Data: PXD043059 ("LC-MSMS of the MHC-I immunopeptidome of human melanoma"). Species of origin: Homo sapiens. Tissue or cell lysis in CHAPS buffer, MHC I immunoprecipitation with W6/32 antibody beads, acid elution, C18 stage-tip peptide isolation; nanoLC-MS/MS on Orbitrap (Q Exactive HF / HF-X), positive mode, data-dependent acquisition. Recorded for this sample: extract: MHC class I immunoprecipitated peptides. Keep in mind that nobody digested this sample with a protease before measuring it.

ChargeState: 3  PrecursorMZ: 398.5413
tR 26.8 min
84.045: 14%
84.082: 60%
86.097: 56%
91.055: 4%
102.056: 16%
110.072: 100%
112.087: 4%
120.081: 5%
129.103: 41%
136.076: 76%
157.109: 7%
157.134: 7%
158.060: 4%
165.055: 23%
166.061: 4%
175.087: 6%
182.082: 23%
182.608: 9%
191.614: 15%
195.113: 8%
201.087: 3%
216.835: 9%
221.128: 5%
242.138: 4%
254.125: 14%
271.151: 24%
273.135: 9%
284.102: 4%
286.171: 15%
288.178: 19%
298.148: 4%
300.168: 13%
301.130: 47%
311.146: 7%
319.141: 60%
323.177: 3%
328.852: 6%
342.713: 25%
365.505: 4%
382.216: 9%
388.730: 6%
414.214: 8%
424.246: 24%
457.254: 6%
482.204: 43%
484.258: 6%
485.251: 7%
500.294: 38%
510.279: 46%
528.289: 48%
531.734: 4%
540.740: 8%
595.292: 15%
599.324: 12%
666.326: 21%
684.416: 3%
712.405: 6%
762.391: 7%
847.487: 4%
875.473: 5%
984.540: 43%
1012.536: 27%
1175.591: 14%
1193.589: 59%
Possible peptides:
1) RNKEAIYHY (confidence 0.99)
Modifications: none
Elemental formula: C54H80N16O15
Precursor mass error: +2.6 ppm
Cleavages seen: 6 of 8
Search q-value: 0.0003
Taxon: Homo sapiens
Observed mass: 1192.602 Da
Identified fragments: [(84.045, "immonium E-H2O"), (84.082, "immonium K-NH3"), (86.097, "immonium L/I"), (102.056, "immonium E"), (110.072, "immonium H"), (112.087, "immonium R-NH3"), (136.076, "immonium Y"), (182.082, "y1"), (191.614, "b3-NH3 2+"), (201.087, "internal EA"), (254.125, "b2-NH3"), (271.151, "b2"), (298.148, "y4 2+"), (300.168, "b5 2+"), (301.130, "y2-H2O"), (319.141, "y2"), (382.216, "b3-NH3"), (414.214, "internal IYH"), (482.204, "y3"), (485.251, "internal AIYH"), (500.294, "a4"), (510.279, "b4-H2O"), (528.289, "b4"), (595.292, "y4"), (599.324, "b5"), (666.326, "y5"), (684.416, "a6"), (712.405, "b6"), (875.473, "b7"), (984.540, "a8"), (1012.536, "b8")]